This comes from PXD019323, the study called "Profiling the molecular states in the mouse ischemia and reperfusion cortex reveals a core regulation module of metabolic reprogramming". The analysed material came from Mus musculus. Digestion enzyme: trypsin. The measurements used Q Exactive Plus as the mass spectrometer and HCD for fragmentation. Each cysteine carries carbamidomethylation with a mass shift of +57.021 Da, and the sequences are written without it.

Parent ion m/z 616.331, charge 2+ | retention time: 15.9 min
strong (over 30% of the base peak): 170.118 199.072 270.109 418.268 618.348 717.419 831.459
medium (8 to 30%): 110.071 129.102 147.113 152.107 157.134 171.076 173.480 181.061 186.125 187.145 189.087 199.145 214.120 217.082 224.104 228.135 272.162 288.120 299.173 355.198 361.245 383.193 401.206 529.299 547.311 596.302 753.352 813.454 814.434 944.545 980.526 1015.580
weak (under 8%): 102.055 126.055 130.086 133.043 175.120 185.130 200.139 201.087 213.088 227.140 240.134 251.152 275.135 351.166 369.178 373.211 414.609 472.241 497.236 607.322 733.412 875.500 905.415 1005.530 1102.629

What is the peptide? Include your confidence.
  ESAINVAEGK(+86.04)K: 0.90

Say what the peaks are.
831.459 (y(7)) | 618.348 (y(5)) | 418.268 (y(3)) | 270.109 (b(3)-H2O) | 199.072 (b(2)-H2O) | 717.419 (y(6)) | 944.545 (y(8)) | 288.120 (b(3)) | 547.311 (y(4)) | 228.135 (int(IN)) | 147.113 (y(1)) | 361.245 (y(2)) | 383.193 (b(4)-H2O) | 1015.580 (y(9)) | 129.102 (y(1)-H2O) | 157.134 (int(AI-CO)) | 186.125 (int(NV-CO)) | 189.087 (a(2)) | 814.434 (y(7)-NH3) | 529.299 (y(4)-H2O) | 272.162 (int(GK(+86.04))) | 299.173 (int(AIN)) | 217.082 (b(2)) | 401.206 (b(4)) | 596.302 (b(6)-H2O) | 214.120 (int(NV)) | 813.454 (y(7)-H2O) | 102.055 (a(1)) | 497.236 (b(5)-H2O) | 130.086 (y(1)-NH3) | 200.139 (int(IN-CO)) | 185.130 (int(AI)) | 607.322 (precursor-H2O 2+) | 472.241 (int(AEGK(+86.04))) | 373.211 (a(4)) | 201.087 (int(AE))

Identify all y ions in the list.
y1, y2, y3, y4, y5, y6, y7, y8 and y9.

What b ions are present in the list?
b2, b3 and b4.